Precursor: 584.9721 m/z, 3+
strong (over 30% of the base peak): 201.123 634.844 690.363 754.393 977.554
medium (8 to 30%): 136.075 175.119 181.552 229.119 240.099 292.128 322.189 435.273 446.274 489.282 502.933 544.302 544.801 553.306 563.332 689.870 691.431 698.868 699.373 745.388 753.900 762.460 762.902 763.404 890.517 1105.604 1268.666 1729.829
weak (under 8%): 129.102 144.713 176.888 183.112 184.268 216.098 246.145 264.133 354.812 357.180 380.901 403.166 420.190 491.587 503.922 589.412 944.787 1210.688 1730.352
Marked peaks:
ion	m/z
y1	175.119
y2	322.189
y3	435.273
y4	563.332
y5	691.431
y6	762.460
y7	890.517
y8	977.554
y8^2	489.282
y9	1105.604
y9^2	553.306
y10	1268.666
y10^2	634.844
y11^2	698.868
y12^2	762.902
b2	229.119
b3	357.180
y9-H2O^2	544.302
y9-NH3^2	544.801
y11-H2O^2	689.870
y11-NH3^2	690.363
y12-H2O^2	753.900
y12-NH3^2	754.393
a2	201.123
internal-QS	216.098
internal-QY-CO	264.133
internal-QY	292.128
internal-QQY	420.190
immonium Y	136.075
y11^2 iso1	699.373
y12^2 iso1	763.404
Plausible peptides:
* DLQQYQSQAKQLFR (0.99)
Modifications: none
Theoretical neutral mass: 1751.8955 Da
Mass error: -0.6 ppm
Intensity explained: 77%
Cleavages seen: 12 of 13
Species: Homo sapiens

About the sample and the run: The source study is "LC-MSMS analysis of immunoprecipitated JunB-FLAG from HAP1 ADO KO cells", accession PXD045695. Sample source (organism): Homo sapiens. Recorded for this sample: strain: HAP1; material: cells; genotype: ADO knockout, transfected with JUNB-FLAG plasmid; health: chronic myelogenous leukemia derived cell line; treatment: non-targeting control siRNA; dose: 25 nM siRNA; medium: IMDM; extract: JUNB-FLAG immunoprecipitation (Flag-Trap), Arg-C digest. The mass spectrometer used was Orbitrap Eclipse, with HCD as the fragmentation method.